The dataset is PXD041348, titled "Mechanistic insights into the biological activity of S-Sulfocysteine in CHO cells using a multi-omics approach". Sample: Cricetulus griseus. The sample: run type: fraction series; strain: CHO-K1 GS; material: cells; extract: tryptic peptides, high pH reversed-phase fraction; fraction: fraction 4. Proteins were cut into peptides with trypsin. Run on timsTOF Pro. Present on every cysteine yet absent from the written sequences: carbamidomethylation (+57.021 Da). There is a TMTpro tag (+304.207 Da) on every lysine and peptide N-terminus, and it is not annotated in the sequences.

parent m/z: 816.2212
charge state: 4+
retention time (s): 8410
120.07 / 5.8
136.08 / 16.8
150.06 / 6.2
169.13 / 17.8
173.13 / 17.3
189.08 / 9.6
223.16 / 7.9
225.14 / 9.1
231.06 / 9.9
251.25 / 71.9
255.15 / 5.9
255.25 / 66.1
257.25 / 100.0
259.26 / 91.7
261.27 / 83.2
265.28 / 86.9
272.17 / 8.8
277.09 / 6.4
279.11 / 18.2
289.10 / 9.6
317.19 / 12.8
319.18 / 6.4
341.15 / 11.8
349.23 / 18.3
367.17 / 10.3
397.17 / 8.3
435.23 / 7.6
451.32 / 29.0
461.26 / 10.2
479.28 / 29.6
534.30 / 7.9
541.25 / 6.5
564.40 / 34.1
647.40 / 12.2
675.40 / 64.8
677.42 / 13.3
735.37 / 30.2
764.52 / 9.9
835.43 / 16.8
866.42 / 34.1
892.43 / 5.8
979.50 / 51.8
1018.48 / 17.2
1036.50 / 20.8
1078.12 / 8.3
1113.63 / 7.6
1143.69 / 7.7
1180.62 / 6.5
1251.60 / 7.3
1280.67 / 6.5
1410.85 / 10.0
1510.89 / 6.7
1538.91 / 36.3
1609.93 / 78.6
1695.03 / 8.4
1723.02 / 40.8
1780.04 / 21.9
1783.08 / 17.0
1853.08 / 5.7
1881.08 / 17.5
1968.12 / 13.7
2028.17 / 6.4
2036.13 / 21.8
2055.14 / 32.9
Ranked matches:
  EVANAVVRPLGQALGTSSVAGSESLLK: 0.98
Modified residues: only the fixed ones | Chemical formula: C130[13C]14H247N35[15N]4O45 | Theoretical neutral mass: 3260.8589 Da | Precursor error: -1.0 ppm | Share of listed intensity explained: 24% | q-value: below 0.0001 | Measured neutral mass: 3260.856 Da | Order not fixed by the main ion series: E1-R8, P9-L10, V19-E23, S24-L25
Marked peaks: 451.32 [y1], 564.40 [y2], 677.42 [b10^2], 764.52 [y4], 1143.69 [b8], 1410.85 [b11], 1538.91 [b12], 1609.93 [b13], 1695.03 [a14], 1723.02 [b14], 1780.04 [b15], 1853.08 [a16], 1881.08 [b16], 1968.12 [b17], 2055.14 [b18]
Probable second peptide in the scan: SSPVCGSGMTSLLMNSVYPR [z=3] - 272.17 [y2], 435.23 [y3], 479.28 [b2], 534.30 [y4], 675.40 [b4], 835.43 [b5], 866.42 [y7], 979.50 [y8], 1280.67 [y11]